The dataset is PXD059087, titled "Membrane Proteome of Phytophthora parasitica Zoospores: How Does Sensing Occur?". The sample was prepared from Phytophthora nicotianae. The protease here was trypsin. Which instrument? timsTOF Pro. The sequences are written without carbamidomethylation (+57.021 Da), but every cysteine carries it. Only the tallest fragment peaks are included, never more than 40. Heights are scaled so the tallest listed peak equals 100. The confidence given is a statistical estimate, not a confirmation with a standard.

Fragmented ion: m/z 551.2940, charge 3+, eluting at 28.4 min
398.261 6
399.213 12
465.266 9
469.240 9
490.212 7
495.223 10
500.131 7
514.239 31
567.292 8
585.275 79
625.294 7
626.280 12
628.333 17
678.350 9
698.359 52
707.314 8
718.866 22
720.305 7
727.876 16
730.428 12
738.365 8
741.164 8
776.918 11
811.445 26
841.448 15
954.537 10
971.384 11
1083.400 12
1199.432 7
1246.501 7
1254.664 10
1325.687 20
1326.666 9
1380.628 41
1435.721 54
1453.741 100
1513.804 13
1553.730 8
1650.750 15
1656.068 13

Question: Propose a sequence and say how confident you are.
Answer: VVQASLDQLLAN(+0.98)SHR (0.90)

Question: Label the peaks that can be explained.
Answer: 1453.741 [y13], 585.275 [y5], 1435.721 [y13-H2O], 698.359 [y6], 514.239 [y4], 811.445 [y7], 718.866 [y13-NH3++], 1325.687 [y12], 841.448 [b8], 399.213 [y3], 776.918 [y14++], 1254.664 [y11], 954.537 [b9]